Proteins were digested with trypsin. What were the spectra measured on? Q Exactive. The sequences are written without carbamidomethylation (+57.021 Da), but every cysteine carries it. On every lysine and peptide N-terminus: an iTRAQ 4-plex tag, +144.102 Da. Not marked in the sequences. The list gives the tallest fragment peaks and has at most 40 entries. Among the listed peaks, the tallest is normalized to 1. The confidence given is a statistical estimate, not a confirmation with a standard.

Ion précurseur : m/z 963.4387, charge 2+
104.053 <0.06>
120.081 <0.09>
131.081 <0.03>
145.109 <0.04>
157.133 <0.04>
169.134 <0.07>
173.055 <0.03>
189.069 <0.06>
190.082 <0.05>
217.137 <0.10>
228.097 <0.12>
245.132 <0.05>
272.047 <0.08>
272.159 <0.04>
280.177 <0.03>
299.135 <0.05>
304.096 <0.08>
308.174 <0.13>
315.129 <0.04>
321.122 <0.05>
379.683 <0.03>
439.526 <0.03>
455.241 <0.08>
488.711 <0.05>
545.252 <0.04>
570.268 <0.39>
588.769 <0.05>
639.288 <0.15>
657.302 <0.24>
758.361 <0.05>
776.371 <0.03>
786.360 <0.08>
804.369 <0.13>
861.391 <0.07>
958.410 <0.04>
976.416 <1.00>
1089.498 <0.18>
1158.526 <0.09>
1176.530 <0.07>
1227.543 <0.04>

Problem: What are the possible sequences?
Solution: YFDSFGDLSSASAIMGN
Conf.: confident, 99%
Not ruled out: none

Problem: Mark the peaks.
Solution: 104.05 is immonium M | 120.08 is immonium F | 145.11 is tag ion | 173.06 is y2-NH3 | 189.07 is internal MG | 190.08 is y2 | 217.14 is internal IM-CO | 245.13 is internal IM | 272.16 is internal SAI | 280.18 is a1 | 304.10 is y3-NH3 | 308.17 is b1 | 321.12 is y3 | 455.24 is b2 | 570.27 is b3 | 639.29 is b4-H2O | 657.30 is b4 | 776.37 is a5 | 786.36 is b5-H2O | 804.37 is b5 | 861.39 is b6 | 958.41 is b7-H2O | 976.42 is b7 | 1089.50 is b8 | 1158.53 is b9-H2O | 1176.53 is b9